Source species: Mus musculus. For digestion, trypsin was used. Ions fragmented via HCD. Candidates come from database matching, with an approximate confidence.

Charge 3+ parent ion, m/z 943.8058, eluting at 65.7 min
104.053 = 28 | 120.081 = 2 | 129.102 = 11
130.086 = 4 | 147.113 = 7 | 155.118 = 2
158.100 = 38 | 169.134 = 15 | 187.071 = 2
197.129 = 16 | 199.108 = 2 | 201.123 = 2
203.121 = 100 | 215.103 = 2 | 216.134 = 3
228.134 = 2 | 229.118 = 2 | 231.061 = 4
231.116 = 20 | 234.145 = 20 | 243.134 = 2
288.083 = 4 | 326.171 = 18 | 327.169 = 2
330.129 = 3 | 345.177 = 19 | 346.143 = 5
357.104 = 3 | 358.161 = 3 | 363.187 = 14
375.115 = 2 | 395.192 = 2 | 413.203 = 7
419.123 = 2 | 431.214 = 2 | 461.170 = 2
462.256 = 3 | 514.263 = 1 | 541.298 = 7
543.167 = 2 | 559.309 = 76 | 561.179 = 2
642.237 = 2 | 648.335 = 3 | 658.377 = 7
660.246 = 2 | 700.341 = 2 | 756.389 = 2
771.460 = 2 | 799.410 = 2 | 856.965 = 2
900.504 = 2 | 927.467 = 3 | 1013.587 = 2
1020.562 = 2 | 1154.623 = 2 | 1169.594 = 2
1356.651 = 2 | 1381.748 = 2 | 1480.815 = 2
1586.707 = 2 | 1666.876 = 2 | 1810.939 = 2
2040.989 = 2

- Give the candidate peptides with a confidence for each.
  #1 MVDDGSGEVQVWRIEDLELVPVESK	0.99

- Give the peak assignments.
  * 203.121 = a2+
* 559.309 = y5+
* 104.053 = Imm-M
* 234.145 = y2+
* 231.116 = b2+
* 345.177 = y3-H2O+
* 326.171 = PVE internal
* 197.129 = VP internal
* 169.134 = VP-CO internal
* 363.187 = y3+
* 129.102 = y1-H2O+
* 147.113 = y1+
* 541.298 = y5-H2O+
* 413.203 = PVES internal
* 658.377 = y6+
* 346.143 = b3+
* 288.083 = DDG internal
* 130.086 = y1-NH3+
* 231.061 = DD internal
* 216.134 = y2-H2O+
* 462.256 = y4+
* 330.129 = VDD internal
* 358.161 = IED internal
* 771.460 = y7+
* 215.103 = VD internal
* 1013.587 = y9+
* 856.965 = y14++
* 243.134 = IE internal
* 187.071 = GE internal
* 201.123 = EV-CO internal
* 229.118 = EV internal
* 375.115 = DDGS internal
* 228.134 = VQ internal
* 461.170 = b4+
* 900.504 = y8+
* 514.263 = RIED internal

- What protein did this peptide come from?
  Villin-1 (Vil1, Q62468), residues 392 to 416.

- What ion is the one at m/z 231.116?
  The annotation at m/z 231.116 is b2+, which stands for the first 2 residues (MV), charge 1+.